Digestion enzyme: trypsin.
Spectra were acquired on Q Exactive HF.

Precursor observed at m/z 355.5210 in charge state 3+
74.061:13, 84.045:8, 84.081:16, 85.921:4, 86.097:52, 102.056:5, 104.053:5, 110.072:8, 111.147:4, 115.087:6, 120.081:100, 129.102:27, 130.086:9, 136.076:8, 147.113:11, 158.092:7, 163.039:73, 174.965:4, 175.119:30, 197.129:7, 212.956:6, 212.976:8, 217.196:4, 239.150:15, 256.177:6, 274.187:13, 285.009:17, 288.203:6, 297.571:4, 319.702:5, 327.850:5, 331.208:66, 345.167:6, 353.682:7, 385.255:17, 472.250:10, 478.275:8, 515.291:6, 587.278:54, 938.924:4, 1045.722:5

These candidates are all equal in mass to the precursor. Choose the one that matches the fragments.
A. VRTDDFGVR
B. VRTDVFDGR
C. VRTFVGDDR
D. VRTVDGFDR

A, namely VRTDDFGVR.

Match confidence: very strong
Peak annotations: imm(T) 74.061, b2-NH3++ 120.081, y1-NH3 158.092, y1 175.119, b2-NH3 239.150, b2 256.177, y2 274.187, y3 331.208, b4 472.250, y4 478.275, b5 587.278